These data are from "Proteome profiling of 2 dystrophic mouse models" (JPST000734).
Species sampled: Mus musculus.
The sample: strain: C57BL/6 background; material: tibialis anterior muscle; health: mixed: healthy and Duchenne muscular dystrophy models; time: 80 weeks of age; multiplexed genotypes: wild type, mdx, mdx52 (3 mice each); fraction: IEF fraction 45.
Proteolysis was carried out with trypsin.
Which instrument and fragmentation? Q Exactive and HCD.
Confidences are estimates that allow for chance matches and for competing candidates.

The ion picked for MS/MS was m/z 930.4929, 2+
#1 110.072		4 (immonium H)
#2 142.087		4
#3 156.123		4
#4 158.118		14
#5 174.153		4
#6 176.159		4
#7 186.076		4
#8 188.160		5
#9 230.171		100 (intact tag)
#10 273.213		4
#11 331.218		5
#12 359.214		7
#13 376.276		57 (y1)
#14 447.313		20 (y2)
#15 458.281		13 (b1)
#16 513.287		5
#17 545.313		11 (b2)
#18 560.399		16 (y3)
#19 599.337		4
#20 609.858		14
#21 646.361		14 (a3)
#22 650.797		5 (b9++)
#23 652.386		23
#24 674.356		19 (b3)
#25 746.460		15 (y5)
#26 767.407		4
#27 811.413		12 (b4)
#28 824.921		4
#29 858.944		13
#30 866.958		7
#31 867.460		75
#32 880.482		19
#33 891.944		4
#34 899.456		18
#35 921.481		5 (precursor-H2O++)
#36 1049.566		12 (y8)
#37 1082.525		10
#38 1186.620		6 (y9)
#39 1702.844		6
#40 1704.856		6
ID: [+229.1629]-K[+100.0160]SEHSSEGELAK[+229.1629]
Estimated confidence: good
Modifications: a TMT 6/10/11-plex tag on the N-terminus, succinylation on K1 and a TMT 6/10/11-plex tag on K12
Elemental formula: C73[13C]8H132N18[15N]2O29
Calculated monoisotopic mass: 1858.9678 Da
Mass error: +1.8 ppm
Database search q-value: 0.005
Species: Mus musculus
Observed mass: 1858.971 Da